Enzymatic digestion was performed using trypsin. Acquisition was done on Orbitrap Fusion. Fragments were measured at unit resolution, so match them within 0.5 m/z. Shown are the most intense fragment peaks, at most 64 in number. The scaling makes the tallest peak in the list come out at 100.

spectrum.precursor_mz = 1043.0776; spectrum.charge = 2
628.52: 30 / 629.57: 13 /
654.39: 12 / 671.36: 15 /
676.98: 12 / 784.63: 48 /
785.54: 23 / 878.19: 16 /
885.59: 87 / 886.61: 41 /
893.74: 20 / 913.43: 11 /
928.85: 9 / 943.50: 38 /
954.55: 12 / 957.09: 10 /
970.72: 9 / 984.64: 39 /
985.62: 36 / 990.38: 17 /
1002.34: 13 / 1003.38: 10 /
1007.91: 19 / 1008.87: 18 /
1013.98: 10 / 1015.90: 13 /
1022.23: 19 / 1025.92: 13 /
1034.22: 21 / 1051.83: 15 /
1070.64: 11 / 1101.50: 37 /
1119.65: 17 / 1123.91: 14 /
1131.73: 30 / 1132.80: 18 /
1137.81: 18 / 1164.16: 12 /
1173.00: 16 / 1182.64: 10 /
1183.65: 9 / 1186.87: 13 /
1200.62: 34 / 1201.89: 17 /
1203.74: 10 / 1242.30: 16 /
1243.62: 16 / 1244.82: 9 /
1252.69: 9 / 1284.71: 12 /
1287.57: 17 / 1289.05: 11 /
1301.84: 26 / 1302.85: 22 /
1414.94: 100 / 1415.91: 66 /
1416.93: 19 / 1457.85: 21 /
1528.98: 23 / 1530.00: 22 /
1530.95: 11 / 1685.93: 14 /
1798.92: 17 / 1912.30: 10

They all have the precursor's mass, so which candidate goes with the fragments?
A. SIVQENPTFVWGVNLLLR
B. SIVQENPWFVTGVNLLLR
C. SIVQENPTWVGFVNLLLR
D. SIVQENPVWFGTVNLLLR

(B)
Per candidate, the matched b and y ions number 10 for A, 15 for B, 7 for C and 9 for D.

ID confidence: very high
Fragment ions:
y12	1414.94
y8	885.59
y12 isotope	1415.91
y7	784.63
y8 isotope	886.61
y9	984.64
y16^2	943.50
b9	1101.50
b10	1200.62
y5	628.52
y10	1131.73
b11	1301.84
y13	1528.98
y7 isotope	785.54
y13 isotope	1530.00
b11 isotope	1302.85
parent-H2O^2	1034.22
b13	1457.85
y15^2	893.74
y10 isotope	1132.80
b6	671.36
y5 isotope	629.57
b8	954.55
b6-NH3	654.39
b11-NH3	1284.71
b10-H2O	1182.64